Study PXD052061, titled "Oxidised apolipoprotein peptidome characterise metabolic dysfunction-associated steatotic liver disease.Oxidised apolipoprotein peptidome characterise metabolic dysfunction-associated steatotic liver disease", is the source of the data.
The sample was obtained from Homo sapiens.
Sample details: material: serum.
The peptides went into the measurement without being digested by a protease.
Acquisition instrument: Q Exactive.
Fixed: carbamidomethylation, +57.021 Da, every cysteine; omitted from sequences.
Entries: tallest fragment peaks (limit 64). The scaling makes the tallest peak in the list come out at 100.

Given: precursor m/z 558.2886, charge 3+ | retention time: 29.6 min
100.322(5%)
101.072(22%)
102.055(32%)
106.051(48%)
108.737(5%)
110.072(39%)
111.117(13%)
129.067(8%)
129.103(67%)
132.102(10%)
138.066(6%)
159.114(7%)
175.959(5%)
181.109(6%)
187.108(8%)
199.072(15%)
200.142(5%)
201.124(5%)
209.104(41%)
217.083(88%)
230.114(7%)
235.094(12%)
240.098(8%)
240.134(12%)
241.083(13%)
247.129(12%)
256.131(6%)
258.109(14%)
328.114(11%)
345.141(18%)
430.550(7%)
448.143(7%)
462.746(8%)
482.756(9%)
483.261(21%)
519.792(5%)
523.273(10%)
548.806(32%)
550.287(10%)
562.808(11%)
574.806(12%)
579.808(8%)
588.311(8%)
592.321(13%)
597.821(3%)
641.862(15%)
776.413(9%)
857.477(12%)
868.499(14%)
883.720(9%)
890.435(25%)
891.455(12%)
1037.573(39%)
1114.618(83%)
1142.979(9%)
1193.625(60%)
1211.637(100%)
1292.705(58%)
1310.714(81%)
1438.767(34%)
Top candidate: HATKTAKDALSSVQES
Match probability: 99%
PTMs: none
Molecular formula: C69H117N21O27
Precursor error: +0.7 ppm
Intensity explained: 61%
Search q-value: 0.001
Species: Homo sapiens
Precursor neutral mass: 1671.844 Da
Stretches of unproven order: H1-A2, T3-A9
Labelled peaks: 106.051 (y(1)) | 235.094 (y(2)) | 209.104 (b(2)) | 462.746 (b(9)++) | 1037.573 (b(10)) | 562.808 (b(11)++) | 1211.637 (b(12)) | 1310.714 (b(13)) | 1438.767 (b(14)) | 217.083 (y(2)-H2O) | 345.141 (y(3)-H2O) | 592.321 (b(6)-H2O) | 1193.625 (b(12)-H2O) | 597.821 (b(12)-NH3++) | 1292.705 (b(13)-H2O) | 181.109 (a(2)) | 159.114 (int(SV-CO)) | 187.108 (int(SV)) | 200.142 (int(AK)) | 201.124 (int(LS)) | 230.114 (int(QE-CO)) | 240.098 (int(QE-H2O)) | 258.109 (int(QE)) | 101.072 (imm. Q) | 102.055 (imm. E) | 110.072 (imm. H)